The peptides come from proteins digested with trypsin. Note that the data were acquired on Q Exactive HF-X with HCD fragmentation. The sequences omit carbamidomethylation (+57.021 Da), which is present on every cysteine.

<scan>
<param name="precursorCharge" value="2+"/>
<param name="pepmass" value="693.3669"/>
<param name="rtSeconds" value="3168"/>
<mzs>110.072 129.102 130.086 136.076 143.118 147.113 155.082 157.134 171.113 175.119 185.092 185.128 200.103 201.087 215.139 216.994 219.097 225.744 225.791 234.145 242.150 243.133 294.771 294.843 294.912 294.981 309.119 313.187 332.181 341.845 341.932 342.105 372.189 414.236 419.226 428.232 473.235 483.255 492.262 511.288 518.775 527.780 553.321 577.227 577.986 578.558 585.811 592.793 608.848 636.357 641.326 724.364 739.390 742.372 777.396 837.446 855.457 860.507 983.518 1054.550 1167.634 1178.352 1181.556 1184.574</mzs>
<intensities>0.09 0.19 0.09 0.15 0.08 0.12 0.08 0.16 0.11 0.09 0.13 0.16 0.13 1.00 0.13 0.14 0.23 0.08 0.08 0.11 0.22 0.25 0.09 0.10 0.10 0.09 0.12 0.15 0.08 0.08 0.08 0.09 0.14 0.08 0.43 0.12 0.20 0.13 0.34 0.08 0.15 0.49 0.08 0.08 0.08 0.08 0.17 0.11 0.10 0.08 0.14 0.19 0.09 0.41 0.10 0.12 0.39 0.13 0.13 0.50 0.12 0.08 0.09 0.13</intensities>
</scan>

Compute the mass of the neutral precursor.
The m/z less the proton mass (1.00728), all multiplied by 2, is 1384.719 Da.

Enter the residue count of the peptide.
Number of residues: 12.

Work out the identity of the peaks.
219.097 y2; 332.181 y3; 372.189 b2; 473.235 b3; 641.326 b5; 742.372 b6; 855.457 b7; 428.232 b7 2+; 983.518 b8; 492.262 b8 2+; 1054.550 b9; 527.780 b9 2+; 1167.634 b10; 201.087 y2-H2O; 724.364 b6-H2O; 837.446 b7-H2O; 419.226 b7-H2O 2+; 483.255 b8-H2O 2+; 518.775 b9-H2O 2+; 157.134 int(AI-CO); 185.128 int(AI); 200.103 int(QA); 215.139 int(TI); 242.150 int(IQ); 243.133 int(IE); 313.187 int(IQA); 414.236 int(ATIQ); 511.288 int(PATIQ)

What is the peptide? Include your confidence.
K[+114.0429]ETPATIQAIEA - near certain

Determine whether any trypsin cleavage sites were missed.
None present.

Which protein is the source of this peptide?
60s ribosomal protein l17 l23 (A0A0F7SFQ5), residues 403 to 414.

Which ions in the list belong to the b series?
b2, b3, b5, b6, b7, b8, b9 and b10.